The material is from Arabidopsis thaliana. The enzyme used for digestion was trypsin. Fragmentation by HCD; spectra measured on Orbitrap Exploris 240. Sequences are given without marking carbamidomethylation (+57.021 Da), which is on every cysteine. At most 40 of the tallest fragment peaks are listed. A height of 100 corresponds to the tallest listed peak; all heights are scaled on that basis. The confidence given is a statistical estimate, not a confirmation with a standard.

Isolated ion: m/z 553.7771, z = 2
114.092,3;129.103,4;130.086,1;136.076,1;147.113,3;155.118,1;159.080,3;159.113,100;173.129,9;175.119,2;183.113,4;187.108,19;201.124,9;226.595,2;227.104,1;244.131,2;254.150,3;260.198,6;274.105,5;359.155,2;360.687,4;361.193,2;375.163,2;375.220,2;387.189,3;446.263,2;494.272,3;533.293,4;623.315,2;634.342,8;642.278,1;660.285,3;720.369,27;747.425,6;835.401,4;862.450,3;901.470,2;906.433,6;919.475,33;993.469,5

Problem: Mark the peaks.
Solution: y1 (175.119), y4 (494.272), y5 (623.315), y6 (720.369), y6(2+) (360.687), y7 (835.401), y8 (906.433), y9 (993.469), b2 (201.124), b4 (387.189), b2-18 (183.113), b3-18 (254.150), a2 (173.129), internal SAD (274.105)

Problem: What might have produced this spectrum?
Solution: LSADPETFAR
How sure: 99%